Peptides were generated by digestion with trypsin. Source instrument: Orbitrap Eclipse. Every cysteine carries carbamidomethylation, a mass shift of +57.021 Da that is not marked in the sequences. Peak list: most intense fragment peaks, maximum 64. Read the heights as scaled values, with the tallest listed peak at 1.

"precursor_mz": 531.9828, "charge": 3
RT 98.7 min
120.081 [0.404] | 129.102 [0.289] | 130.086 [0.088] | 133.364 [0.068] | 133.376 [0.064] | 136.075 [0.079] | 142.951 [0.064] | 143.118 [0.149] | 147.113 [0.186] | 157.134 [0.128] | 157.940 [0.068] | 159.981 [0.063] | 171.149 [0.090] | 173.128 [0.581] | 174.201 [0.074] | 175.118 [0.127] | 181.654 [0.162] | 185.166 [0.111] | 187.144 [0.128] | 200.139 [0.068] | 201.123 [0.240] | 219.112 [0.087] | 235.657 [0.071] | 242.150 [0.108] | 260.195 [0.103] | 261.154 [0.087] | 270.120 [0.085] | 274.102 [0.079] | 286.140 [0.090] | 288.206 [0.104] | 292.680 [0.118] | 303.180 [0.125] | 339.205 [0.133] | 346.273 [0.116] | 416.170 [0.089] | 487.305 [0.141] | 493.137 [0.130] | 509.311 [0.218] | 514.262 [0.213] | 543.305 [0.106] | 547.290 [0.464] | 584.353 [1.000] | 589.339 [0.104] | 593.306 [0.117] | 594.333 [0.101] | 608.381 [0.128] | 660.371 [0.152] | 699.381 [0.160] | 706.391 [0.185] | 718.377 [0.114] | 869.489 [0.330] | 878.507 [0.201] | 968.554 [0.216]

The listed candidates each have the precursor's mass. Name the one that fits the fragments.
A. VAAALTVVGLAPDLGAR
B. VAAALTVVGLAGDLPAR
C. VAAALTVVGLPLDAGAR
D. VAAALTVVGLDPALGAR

It is D, VAAALTVVGLDPALGAR. For the b and y ions, the match counts are 6 for A, 5 for B, 6 for C and 9 for D.

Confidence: 99%
Peak annotations:
mz,ion
143.118,a2
175.118,y1
242.150,b3
286.140,internal GLD
292.680,y6^2
303.180,y3
339.205,internal PALG
487.305,y5
509.311,b6-18
584.353,y6
608.381,b7-18
699.381,y7
869.489,y9
968.554,y10